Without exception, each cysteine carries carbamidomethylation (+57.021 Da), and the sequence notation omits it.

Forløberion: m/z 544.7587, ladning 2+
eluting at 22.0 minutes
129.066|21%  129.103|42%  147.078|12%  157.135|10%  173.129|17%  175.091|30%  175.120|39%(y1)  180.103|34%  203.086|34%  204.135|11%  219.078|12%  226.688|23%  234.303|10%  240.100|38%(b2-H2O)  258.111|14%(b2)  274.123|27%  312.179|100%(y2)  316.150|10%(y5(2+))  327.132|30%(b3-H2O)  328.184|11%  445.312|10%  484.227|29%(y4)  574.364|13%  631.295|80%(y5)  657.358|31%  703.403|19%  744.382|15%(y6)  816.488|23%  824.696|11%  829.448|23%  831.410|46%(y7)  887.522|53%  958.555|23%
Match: EQSIFGDHR
Est. probability: 0.99
Competing matches: nothing close
Elemental formula: C46H69N15O16; Calculated monoisotopic mass: 1087.5047 Da; Precursor error: -1.7 ppm; Explained intensity: 44%; Backbone bonds with an ion: 6 of 8; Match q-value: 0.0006; Protein: Drebrin (DBN1, Q16643); Precursor neutral mass: 1087.503 Da; Stretches of unproven order: E1-Q2, G6-D7

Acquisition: The origin of the sample is Homo sapiens. Experimental condition: strain: HEK293T; material: nuclear extract; extract: pull-down with biotinylated G4-containing core promoter DNA; treatment: vehicle (DMSO). The protein sample was treated with trypsin for digestion. Instrument and fragmentation method: Orbitrap Exploris 480, HCD.